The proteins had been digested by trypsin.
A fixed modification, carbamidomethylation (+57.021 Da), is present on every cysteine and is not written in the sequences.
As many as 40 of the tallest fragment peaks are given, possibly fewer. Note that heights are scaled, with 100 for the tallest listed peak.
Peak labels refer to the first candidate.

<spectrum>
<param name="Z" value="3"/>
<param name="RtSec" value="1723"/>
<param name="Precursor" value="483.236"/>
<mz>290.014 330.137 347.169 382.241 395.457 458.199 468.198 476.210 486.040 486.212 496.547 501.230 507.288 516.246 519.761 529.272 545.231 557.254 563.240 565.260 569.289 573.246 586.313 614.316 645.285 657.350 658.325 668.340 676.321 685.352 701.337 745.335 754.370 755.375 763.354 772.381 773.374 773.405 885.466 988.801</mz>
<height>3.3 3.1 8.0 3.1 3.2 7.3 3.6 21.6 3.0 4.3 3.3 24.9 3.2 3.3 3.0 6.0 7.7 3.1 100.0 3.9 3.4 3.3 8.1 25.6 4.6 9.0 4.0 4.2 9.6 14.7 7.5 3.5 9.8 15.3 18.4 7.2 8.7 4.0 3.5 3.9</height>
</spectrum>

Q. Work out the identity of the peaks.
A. 347.169 = y3 +DGR | 476.210 = y4 +E | 563.240 = y5 +S | 676.321 = y6 +L | 763.354 = y7 +S | 501.230 = b5 | 614.316 = b6 +L | 685.352 = b7 +A | 772.381 = b8 +S | 885.466 = b9 +L | 330.137 = y3-17 | 458.199 = y4-18 | 545.231 = y5-18 | 658.325 = y6-18 | 745.335 = y7-18 | 754.370 = b8-18

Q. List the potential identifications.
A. KADEGLASLSEDGR [99%]

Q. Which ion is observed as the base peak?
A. Assignment for m/z 563.240: y5, i.e. the last 5 residues (SEDGR), charge 1+.